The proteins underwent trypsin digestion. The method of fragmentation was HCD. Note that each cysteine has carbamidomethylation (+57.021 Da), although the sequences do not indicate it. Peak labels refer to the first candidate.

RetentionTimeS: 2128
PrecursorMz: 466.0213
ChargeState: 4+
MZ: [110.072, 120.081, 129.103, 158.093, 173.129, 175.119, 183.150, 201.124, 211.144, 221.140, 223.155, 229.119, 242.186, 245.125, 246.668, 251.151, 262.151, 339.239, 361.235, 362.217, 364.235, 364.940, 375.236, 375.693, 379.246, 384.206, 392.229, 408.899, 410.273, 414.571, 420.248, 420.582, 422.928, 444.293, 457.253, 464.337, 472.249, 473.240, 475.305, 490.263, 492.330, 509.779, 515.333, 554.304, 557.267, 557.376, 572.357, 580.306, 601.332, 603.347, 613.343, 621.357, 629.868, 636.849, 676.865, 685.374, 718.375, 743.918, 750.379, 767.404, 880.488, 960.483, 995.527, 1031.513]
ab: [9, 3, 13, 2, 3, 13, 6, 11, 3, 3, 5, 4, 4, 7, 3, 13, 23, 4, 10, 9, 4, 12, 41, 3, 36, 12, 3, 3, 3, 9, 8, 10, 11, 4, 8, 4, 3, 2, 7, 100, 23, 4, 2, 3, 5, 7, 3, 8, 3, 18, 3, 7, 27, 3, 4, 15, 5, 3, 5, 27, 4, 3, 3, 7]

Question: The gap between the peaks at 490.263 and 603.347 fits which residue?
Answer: The spacing comes out at 113.084. That corresponds to leucine or isoleucine (L/I), residue mass 113.084.

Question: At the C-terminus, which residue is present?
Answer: Arginine (R)

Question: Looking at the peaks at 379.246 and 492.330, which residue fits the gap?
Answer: Gap 113.084: leucine or isoleucine (L/I), residue mass 113.084.

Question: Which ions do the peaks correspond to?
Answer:
* 175.12 = y1 +R
* 262.15 = y2 +S
* 375.24 = y3 +I
* 490.26 = y4 +D
* 603.35 = y5 +L
* 718.38 = y6 +D
* 960.48 = y8 +QN
* 1031.51 = y9 +A
* 580.31 = y10++ +K
* 636.85 = y11++ +L
* 685.37 = y12++ +P
* 457.25 = y12+++
* 242.19 = b2 +KL
* 379.25 = b3 +H
* 492.33 = b4 +I
* 246.67 = b4++
* 515.33 = b9++
* 572.36 = b10++ +N
* 629.87 = b11++ +D
* 420.25 = b11+++
* 743.92 = b13++ +LD
* 158.09 = y1-NH3
* 245.13 = y2-NH3
* 472.25 = y4-H2O
* 473.24 = y4-NH3
* 676.87 = y12-NH3++
* 361.24 = b3-H2O
* 362.22 = b3-NH3
* 475.31 = b4-NH3
* 621.36 = b11-NH3++
* 464.34 = a4
* 173.13 = int IS-CO
* 183.15 = int IP-CO
* 201.12 = int IS
* 211.14 = int IP
* 223.16 = int LH-CO
* 229.12 = int DL
* 251.15 = int LH
* 339.24 = int PLK
* 364.24 = int LHI
* 110.07 = imm(H)
* 420.58 = b11+++ M+1

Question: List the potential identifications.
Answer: KLHIPLKAQNDLDISR
How sure: 99%
Also possible: none close

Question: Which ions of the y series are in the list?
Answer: y1, y2, y3, y4, y5, y6, y8, y9, y10, y11 and y12.